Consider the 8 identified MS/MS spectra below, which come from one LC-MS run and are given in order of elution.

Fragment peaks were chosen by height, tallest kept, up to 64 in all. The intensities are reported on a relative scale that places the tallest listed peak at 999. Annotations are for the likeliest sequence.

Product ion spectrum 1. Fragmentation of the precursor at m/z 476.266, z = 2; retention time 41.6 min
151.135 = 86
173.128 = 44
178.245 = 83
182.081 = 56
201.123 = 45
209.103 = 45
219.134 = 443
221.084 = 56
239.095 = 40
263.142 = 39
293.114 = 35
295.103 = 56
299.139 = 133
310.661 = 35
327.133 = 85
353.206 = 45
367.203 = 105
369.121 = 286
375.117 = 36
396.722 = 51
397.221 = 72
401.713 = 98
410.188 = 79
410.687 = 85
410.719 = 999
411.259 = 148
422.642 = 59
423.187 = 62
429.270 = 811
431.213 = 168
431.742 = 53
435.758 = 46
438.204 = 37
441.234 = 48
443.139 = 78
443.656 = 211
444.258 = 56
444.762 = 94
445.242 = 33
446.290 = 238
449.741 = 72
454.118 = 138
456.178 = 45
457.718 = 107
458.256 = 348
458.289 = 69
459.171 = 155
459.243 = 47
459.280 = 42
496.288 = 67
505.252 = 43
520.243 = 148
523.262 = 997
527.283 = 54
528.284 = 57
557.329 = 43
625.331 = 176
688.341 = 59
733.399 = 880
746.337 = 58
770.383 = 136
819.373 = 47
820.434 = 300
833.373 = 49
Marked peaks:
y2 +SL: 219.134
y4 +PL: 429.270
y5 +Q: 557.329
b2 +AH: 209.103
b5 +SVQ: 523.262
b6^2 +P: 310.661
b7 +L: 733.399
b7^2: 367.203
b8 +S: 820.434
b8^2: 410.719
y2-H2O: 201.123
y4-H2O: 411.259
y8-H2O^2: 431.742
b5-H2O: 505.252
b8-H2O^2: 401.713
Match: AHSVQPLSL
ID confidence: 0.99
Modified residues: none
Monoisotopic mass: 950.5185 Da
Intensity explained: 54%
Order taken from the database: A1-H2, S3-V4
Probable co-eluting peptide: YYEVAGHL (2+, m/z 476.23): b2 327.133, y4 397.221, b3 456.178, y5 496.288, y6 625.331

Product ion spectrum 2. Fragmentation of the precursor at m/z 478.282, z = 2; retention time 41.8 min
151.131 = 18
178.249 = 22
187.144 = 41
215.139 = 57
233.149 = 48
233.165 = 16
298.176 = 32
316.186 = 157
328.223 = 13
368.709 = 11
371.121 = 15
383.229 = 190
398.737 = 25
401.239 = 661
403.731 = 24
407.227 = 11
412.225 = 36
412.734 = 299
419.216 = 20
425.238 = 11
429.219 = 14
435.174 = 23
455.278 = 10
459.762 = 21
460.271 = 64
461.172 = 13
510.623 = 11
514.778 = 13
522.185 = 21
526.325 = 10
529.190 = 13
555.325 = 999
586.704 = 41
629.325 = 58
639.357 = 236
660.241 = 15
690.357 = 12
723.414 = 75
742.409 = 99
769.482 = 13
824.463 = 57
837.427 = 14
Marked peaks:
y2 +TL: 233.149
y4 +PA: 401.239
b5: 555.325
b7 +PA: 723.414
b8 +T: 824.463
b8^2: 412.734
y2-H2O: 215.139
y4-H2O: 383.229
b8-H2O^2: 403.731
Match: LRDAVPATL
ID confidence: 0.90
Modified residues: none
Monoisotopic mass: 954.5498 Da
Intensity explained: 68%
Order taken from the database: L1-V5, P6-A7

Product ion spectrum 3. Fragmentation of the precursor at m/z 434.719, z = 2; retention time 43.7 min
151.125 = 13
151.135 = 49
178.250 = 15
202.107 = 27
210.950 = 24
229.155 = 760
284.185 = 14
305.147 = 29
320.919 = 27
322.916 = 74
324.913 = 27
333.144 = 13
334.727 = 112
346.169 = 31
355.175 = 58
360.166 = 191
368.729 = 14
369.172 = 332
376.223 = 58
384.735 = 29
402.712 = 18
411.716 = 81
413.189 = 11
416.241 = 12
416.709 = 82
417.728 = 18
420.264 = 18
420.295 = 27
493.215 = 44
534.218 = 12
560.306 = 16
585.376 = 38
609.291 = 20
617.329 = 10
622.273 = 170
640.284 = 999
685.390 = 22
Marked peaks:
y2 +PL: 229.155
y3 +F: 376.223
y5 +PS: 560.306
y6 +G: 617.329
b6: 493.215
b7 +F: 640.284
b8^2 +P: 369.172
b7-H2O: 622.273
b8-H2O^2: 360.166
Match: GGHGPSFPL
ID confidence: 0.99
Modified residues: none
Monoisotopic mass: 867.4239 Da
Intensity explained: 74%
Order taken from the database: G1-H3, P5-S6

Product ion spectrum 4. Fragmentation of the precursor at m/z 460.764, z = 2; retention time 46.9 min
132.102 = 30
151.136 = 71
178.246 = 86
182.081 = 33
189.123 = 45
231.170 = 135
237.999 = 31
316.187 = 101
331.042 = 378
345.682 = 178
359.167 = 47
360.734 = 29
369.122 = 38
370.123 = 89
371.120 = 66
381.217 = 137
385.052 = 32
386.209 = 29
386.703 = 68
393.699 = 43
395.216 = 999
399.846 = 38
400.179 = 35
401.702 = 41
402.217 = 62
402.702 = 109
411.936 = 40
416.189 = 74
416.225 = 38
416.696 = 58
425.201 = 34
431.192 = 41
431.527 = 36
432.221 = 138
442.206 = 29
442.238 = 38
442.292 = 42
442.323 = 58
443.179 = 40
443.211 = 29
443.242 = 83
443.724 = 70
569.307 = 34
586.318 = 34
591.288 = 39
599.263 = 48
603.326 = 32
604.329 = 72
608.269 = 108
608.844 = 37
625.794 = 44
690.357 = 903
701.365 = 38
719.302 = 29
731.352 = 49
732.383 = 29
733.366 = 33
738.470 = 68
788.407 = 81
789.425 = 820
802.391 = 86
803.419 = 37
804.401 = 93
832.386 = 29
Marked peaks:
y1 +L: 132.102
y2 +V: 231.170
b5: 591.288
b6 +V: 690.357
b6^2: 345.682
b7 +V: 789.425
b7^2: 395.216
b7-H2O^2: 386.209
b7-NH3^2: 386.703
Match: PHLENVVL
ID confidence: 0.90
Modified residues: none
Monoisotopic mass: 919.5127 Da
Intensity explained: 49%
Order taken from the database: P1-N5

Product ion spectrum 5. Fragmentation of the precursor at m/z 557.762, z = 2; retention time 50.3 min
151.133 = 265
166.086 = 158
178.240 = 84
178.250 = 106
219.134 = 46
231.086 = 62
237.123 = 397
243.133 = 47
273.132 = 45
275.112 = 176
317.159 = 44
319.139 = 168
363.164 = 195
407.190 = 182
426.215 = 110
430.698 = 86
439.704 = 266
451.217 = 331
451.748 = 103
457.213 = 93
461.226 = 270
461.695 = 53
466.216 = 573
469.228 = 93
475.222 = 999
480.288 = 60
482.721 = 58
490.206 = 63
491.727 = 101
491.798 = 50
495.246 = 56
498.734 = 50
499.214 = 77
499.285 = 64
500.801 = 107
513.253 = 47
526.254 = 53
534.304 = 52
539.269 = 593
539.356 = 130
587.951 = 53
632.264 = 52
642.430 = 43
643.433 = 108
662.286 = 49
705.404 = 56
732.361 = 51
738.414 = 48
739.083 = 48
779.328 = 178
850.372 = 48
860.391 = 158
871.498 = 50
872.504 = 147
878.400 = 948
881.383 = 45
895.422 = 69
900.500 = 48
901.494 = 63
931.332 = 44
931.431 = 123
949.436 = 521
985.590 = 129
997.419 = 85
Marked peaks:
y1 +F: 166.086
y2 +A: 237.123
b6: 632.264
b7 +F: 779.328
b8 +V: 878.400
b8^2: 439.704
b9 +A: 949.436
b9^2: 475.222
b8-H2O: 860.391
b8-H2O^2: 430.698
b9-H2O: 931.431
b9-H2O^2: 466.216
Match: ERDSGSFVAF
ID confidence: 0.90
Modified residues: none
Monoisotopic mass: 1113.5091 Da
Intensity explained: 46%
Order taken from the database: E1-S6

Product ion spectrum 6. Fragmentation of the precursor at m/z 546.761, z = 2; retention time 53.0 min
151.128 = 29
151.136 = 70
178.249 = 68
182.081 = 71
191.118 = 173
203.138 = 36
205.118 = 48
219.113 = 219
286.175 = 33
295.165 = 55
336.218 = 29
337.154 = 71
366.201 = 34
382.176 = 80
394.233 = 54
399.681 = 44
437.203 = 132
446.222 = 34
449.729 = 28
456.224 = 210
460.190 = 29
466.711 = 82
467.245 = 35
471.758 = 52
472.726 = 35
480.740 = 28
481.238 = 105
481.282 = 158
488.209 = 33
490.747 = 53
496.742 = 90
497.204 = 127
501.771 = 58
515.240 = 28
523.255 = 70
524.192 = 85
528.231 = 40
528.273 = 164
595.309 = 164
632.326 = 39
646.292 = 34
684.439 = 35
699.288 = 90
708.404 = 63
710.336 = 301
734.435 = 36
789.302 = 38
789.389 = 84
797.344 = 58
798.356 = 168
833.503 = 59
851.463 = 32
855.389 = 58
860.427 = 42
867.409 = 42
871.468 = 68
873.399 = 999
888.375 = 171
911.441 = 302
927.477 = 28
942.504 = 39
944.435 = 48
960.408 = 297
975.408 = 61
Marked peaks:
y1 +Y: 182.081
y2 +L: 295.165
y3 +V: 394.233
b6: 699.288
b7 +V: 798.356
b8 +L: 911.441
Match: NPNNMQVLY
ID confidence: 0.90
Modified residues: none
Monoisotopic mass: 1091.5070 Da
Intensity explained: 12%
Order taken from the database: N1-Q6
Probable co-eluting peptide: FAYDGKDYL (2+, m/z 546.25): b2 219.113, b3 382.176, b4 497.204, y5 595.309, y6 710.336, b7 797.344, y7 873.399, y8 944.435, b8 960.408

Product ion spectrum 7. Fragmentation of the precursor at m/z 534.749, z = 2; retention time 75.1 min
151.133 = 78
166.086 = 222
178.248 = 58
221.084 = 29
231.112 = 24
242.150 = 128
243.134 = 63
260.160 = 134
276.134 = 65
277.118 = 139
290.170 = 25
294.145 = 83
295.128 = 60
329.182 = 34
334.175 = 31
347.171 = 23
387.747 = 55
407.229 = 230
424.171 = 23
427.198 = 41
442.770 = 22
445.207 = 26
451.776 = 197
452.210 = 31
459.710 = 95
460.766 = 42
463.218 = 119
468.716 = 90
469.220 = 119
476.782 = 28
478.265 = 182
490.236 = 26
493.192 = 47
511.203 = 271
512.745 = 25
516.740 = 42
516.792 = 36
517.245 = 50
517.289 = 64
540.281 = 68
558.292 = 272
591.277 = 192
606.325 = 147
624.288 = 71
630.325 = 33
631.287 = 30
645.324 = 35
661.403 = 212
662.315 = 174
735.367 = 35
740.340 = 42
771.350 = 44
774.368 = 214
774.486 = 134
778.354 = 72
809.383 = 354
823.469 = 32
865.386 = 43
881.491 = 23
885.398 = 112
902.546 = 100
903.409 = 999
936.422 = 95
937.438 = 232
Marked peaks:
y1 +F: 166.086
y2 +E: 295.128
y3 +E: 424.171
y4 +S: 511.203
y5 +L: 624.288
y6 +F: 771.350
b4: 445.207
b5 +L: 558.292
b6 +S: 645.324
b7 +E: 774.368
b8 +E: 903.409
y2-H2O: 277.118
y4-H2O: 493.192
b4-H2O: 427.198
b5-H2O: 540.281
b8-H2O: 885.398
Match: EPAFLSEEF
ID confidence: 0.99
Modified residues: none
Monoisotopic mass: 1067.4811 Da
Intensity explained: 39%
Order taken from the database: E1-A3

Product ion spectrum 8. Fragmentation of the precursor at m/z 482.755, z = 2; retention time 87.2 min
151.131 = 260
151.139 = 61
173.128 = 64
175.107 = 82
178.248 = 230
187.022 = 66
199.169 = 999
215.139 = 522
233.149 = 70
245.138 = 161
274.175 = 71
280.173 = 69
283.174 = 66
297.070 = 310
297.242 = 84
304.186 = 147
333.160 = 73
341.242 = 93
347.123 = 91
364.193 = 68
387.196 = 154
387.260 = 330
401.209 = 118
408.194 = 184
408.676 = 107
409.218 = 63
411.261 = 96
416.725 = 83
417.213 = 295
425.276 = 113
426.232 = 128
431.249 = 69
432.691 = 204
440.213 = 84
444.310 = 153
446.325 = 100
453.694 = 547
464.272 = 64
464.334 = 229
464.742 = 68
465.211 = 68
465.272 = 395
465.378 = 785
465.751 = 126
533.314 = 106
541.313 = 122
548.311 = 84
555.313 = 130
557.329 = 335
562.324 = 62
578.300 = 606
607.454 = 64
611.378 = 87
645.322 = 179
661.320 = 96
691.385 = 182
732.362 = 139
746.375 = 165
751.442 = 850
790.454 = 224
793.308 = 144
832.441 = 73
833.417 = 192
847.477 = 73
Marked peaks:
y2 +TL: 233.149
y3 +A: 304.186
b4: 401.209
b6 +M(ox)I: 661.320
b7 +A: 732.362
b8 +T: 833.417
y2-H2O: 215.139
y7-H2O: 746.375
a2: 173.128
Match: SLAEM(ox)IATL
ID confidence: 0.90
Modified residues: oxidation on M5
Monoisotopic mass: 963.4947 Da
Intensity explained: 13%
Order taken from the database: S1-E4, M5-I6

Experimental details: In terms of species, the sample is from Homo sapiens. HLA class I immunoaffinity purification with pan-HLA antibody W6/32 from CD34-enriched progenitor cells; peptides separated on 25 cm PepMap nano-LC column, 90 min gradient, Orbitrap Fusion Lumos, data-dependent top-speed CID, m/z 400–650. Conditions of this sample: material: CD34-enriched hematopoietic progenitor cells from mobilized blood; clinical group: benign (no hematological malignancy); extract: HLA class I peptides (W6/32 immunoaffinity); method: nano-LC-MS/MS, Orbitrap Fusion Lumos, CID, positive. The samples were not digested with a protease. Fragmentation by CID.